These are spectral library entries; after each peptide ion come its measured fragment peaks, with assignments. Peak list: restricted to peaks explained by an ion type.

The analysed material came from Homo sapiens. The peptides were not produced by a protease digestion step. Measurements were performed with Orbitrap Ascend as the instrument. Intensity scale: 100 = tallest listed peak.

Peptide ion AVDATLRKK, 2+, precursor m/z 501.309
129.10 [3] y1-H2O
130.09 [1] y1-NH3
143.12 [10] a2
147.11 [2] y1
171.11 [2] b2
286.14 [4] b3
492.80 [1] prec-NH3^2+
544.39 [2] y4
645.44 [6] y5
716.48 [13] y6
727.41 [2] b7
813.49 [5] y7-H2O
814.48 [2] y7-NH3
831.51 [45] y7
855.51 [3] b8
930.58 [6] y8
1001.61 [100] prec
Posterior probability: 99%

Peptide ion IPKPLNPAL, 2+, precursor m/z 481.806
132.10 [19] y1
183.15 [9] a2
203.14 [3] y2
211.14 [7] b2
300.19 [24] y3
323.70 [5] b6-NH3^2+
325.19 [16] int PLN
332.21 [3] b6^2+
339.24 [4] b3
407.74 [5] b8-NH3^2+
453.28 [5] int KPLN
473.29 [4] prec-NH3^2+
493.28 [5] int PLNPA
550.34 [14] int PKPLN
624.37 [11] y6
647.39 [35] int PKPLNP
663.42 [65] b6
743.44 [9] b7-NH3
752.47 [15] y7
760.47 [51] b7
803.51 [30] a8
831.51 [52] b8
849.52 [100] y8
962.61 [34] prec
Posterior probability: 95%